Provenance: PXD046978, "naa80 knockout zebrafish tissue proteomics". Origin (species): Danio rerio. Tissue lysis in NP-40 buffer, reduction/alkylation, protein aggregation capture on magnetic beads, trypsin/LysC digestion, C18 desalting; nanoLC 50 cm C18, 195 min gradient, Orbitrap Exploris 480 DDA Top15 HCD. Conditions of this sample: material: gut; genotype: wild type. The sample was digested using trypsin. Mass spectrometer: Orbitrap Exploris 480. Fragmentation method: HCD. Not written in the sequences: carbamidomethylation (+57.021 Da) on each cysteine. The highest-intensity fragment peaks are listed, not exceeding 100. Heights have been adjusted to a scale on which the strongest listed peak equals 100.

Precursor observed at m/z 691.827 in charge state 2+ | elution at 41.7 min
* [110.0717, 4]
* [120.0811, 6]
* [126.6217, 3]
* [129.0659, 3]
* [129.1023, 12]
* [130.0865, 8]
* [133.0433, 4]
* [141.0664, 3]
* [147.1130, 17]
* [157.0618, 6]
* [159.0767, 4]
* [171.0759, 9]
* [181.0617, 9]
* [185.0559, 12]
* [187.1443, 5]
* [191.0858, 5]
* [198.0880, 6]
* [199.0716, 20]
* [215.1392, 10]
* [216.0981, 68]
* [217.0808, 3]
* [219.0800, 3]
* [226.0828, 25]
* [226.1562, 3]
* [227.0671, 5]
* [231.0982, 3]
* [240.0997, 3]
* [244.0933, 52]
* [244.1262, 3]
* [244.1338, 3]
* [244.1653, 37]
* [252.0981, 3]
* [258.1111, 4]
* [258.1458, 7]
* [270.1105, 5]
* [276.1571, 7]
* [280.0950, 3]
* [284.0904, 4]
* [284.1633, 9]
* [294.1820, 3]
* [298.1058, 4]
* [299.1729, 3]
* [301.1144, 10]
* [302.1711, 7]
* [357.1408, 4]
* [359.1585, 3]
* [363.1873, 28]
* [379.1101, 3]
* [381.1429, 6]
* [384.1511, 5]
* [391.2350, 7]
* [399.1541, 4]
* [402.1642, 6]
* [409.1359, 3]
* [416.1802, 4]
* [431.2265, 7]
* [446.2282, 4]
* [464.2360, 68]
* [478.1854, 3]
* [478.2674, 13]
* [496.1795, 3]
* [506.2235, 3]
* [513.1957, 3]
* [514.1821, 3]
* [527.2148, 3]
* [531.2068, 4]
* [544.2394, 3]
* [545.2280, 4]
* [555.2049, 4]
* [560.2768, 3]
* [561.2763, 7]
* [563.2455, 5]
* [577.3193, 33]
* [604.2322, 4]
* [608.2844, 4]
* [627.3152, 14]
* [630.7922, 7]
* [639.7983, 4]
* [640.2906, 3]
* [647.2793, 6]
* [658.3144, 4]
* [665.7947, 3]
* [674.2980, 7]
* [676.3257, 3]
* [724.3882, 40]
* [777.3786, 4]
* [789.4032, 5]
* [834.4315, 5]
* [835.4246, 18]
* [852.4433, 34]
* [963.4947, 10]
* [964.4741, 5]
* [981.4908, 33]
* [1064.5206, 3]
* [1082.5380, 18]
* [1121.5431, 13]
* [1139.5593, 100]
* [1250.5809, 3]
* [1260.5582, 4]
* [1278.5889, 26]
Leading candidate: NEGTEQFITSEK
Confidence: 99%
Elemental formula: C58H91N15O24; Calculated mass: 1381.6361 Da; Matched intensity: 70%; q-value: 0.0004; Peptide ends: one end was not made by the enzyme; Order not fixed by the main ion series: N1-E2
Fragment matches:
120.0811  immonium F
129.1023  y1-H2O
130.0865  y1-NH3
141.0664  int(GT-H2O)
147.1130  y1
159.0767  int(GT)
187.1443  int(IT-CO)
199.0716  int(SE-H2O)
215.1392  int(IT)
216.0981  a2
217.0808  int(SE)
226.0828  b2-H2O
227.0671  b2-NH3
231.0982  int(TE)
240.0997  int(EQ-H2O)
244.0933  b2
258.1111  int(EQ)
258.1458  y2-H2O
276.1571  y2
284.0904  b3-NH3
284.1633  int(ITS-H2O)
301.1144  b3
302.1711  int(ITS)
359.1585  int(TEQ)
363.1873  y3
384.1511  b4-H2O
402.1642  b4
416.1802  int(GTEQ)
446.2282  y4-H2O
464.2360  y4
506.2235  int(TEQF)
513.1957  b5-H2O
514.1821  b5-NH3
531.2068  b5
561.2763  y10-H2O 2+
577.3193  y5
724.3882  y6
834.4315  y7-H2O
835.4246  y7-NH3
852.4433  y7
981.4908  y8
1064.5206  y9-H2O
1082.5380  y9
1121.5431  y10-H2O
1139.5593  y10
1250.5809  y11-H2O